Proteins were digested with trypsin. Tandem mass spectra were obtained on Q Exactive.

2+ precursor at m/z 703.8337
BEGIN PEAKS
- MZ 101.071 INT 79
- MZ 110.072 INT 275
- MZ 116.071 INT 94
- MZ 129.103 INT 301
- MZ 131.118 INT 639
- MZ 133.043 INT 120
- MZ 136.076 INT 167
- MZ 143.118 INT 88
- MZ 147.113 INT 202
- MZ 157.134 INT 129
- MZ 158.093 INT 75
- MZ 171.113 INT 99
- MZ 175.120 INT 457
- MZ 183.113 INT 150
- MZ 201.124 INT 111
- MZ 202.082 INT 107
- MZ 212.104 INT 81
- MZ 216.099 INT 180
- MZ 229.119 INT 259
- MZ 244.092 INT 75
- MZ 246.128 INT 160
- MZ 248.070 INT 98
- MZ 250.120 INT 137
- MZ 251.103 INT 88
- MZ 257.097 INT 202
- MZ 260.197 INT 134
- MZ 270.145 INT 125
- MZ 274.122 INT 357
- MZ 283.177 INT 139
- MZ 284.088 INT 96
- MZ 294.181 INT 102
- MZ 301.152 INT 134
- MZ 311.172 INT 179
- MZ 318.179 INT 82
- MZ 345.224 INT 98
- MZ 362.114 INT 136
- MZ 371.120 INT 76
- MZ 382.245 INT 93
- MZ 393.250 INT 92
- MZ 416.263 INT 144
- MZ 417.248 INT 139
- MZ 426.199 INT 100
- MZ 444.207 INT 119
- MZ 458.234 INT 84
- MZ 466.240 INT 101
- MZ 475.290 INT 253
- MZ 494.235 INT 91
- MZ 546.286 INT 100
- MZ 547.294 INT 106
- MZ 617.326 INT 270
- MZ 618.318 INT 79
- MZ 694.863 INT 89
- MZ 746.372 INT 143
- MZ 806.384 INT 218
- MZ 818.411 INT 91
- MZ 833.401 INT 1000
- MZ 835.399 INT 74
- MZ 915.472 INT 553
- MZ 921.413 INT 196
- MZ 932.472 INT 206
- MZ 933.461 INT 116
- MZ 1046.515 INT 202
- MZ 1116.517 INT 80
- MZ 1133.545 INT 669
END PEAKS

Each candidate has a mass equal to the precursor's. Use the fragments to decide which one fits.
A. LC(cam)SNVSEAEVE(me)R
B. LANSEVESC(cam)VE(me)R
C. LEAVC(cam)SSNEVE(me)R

Option A: LC(cam)SNVSEAEVE(me)R. A count of matched b and y ions gives 11 for A, 3 for B and 4 for C.

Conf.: 0.90
Ions assigned:
Imm-C(cam)	133.043
y1-NH3	158.093
y1	175.120
a2	246.128
b2	274.122
y2-NH3	301.152
y2	318.179
internal C(cam)SN	362.114
y3	417.248
y4	546.286
y5	617.326
y6	746.372
y7	833.401
y8	932.472
y9	1046.515
y10-NH3	1116.517
y10	1133.545